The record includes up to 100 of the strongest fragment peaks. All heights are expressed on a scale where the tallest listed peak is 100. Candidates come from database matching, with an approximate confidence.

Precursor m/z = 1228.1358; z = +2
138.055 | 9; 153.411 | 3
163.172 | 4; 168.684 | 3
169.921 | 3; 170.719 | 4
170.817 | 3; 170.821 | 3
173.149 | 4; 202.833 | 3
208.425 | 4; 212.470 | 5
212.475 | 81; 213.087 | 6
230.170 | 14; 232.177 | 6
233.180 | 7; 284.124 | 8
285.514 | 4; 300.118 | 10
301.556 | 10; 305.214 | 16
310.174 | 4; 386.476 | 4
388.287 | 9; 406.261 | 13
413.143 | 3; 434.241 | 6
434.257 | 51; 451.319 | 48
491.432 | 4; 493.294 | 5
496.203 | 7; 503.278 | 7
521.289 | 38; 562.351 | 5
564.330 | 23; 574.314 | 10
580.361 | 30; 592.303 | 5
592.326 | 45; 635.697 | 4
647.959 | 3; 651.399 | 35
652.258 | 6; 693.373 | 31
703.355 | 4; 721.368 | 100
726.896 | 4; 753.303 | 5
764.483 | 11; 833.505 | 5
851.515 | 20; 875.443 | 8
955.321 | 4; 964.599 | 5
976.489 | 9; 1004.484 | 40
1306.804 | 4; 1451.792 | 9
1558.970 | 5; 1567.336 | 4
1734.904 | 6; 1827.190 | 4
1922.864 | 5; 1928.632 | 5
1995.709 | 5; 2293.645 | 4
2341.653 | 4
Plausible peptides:
#1 [+304.2071]-ESAEPGEPDSSTLSLAEK[+304.2071] | 0.99
Mods: a TMTpro tag on the N-terminus and a TMTpro tag on K18; Chemical formula: C92[13C]14H173N21[15N]4O40; Theoretical neutral mass: 2454.2623 Da; Share of listed intensity explained: 69%; Cleavages seen: 12 of 17; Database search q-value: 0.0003; Residues whose order the peaks leave open: P5-G6, P8-T12
Annotation: 721.368 (b4) | 434.257 (b1) | 451.319 (y1) | 592.326 (b3) | 1004.484 (b7) | 521.289 (b2) | 651.399 (y3) | 693.373 (a4) | 580.361 (y2) | 564.330 (a3) | 851.515 (y5) | 305.214 (tag ion) | 406.261 (a1) | 764.483 (y4) | 574.314 (b3-H2O) | 300.118 (int. PDS) | 1451.792 (y11) | 976.489 (a7) | 284.124 (int. EPG) | 875.443 (b6) | 503.278 (b2-H2O) | 496.203 (int. PGEPD) | 213.087 (int. PD) | 1734.904 (y14) | 964.599 (y6) | 493.294 (a2) | 833.505 (y5-H2O) | 562.351 (y2-H2O) | 703.355 (b4-H2O)

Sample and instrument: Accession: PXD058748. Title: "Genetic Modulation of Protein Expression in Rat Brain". Taxonomy: Rattus norvegicus. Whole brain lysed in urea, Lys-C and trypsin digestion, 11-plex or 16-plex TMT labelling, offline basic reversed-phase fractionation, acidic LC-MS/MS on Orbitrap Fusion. Sample details: material: whole brain. Digestion enzyme: trypsin. Run on Orbitrap Fusion, fragmented with HCD.